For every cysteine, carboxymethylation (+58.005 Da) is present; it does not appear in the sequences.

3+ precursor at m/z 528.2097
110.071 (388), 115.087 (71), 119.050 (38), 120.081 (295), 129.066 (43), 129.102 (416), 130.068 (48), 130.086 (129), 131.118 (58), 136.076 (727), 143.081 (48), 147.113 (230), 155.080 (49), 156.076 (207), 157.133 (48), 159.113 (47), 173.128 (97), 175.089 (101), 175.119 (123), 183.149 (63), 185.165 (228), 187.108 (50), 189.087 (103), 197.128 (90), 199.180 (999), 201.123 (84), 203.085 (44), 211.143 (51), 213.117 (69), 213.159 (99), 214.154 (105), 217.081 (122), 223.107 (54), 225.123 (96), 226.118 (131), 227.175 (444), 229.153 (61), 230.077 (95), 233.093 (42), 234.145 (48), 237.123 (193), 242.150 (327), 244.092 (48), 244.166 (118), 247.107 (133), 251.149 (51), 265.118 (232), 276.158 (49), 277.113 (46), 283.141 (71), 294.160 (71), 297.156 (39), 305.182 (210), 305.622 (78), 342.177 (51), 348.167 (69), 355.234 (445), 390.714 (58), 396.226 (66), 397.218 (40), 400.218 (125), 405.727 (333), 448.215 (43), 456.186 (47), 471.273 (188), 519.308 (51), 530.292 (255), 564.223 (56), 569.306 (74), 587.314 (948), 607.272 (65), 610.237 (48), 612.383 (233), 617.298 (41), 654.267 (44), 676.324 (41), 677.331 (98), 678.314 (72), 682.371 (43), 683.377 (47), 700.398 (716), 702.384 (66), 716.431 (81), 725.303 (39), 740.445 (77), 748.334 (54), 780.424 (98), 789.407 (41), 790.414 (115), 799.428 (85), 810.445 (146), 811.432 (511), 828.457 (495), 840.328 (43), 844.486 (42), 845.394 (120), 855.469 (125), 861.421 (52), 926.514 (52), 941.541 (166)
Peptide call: EYYSEADASHCIH, 0.70
Precursor neutral mass: 1581.607 Da
Peaks accounted for: 110.071 immonium H | 136.076 immonium Y | 156.076 y1 | 251.149 y2-H2O | 265.118 a2 | 456.186 y8++ | 564.223 y10++ | 654.267 y5 | 725.303 y6 | 840.328 y7

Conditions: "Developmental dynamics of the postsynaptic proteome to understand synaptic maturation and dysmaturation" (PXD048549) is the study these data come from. Species listed for the study: Callithrix jacchus and Mus musculus. Conditions of this sample: health: normal; time: adult; extract: postsynaptic density fraction. The proteins had been digested by trypsin. For these measurements the instrument was Q Exactive HF-X and fragmentation was done by HCD.